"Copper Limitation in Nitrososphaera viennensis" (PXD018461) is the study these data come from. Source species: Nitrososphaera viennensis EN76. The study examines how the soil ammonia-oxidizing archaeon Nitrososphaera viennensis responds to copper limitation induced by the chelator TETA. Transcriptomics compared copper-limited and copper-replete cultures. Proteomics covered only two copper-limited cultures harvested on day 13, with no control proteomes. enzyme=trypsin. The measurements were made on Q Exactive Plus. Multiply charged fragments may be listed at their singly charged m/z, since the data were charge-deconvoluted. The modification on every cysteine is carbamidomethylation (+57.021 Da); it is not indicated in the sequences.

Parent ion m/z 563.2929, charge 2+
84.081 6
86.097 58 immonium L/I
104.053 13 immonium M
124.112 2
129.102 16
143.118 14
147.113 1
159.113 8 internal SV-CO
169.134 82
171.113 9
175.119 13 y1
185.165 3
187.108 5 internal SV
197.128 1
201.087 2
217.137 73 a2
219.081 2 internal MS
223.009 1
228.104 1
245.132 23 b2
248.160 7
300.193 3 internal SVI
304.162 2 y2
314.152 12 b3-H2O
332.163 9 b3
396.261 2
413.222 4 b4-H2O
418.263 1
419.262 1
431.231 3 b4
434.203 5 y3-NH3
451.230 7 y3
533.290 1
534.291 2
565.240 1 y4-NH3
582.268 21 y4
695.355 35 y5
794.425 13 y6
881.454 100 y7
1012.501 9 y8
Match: LMSVIMFER
Conf.: 99%
Close rivals: none
PTMs: none | Elemental formula: C50H84N12O13S2 | Precursor error: -0.9 ppm | Explained intensity: 73% | Backbone bonds with an ion: 8 of 8 | Protein match: Proteasome subunit beta (psmB1, A0A060HGL0) | Position in protein: 90-98 | Organism: Nitrososphaera viennensis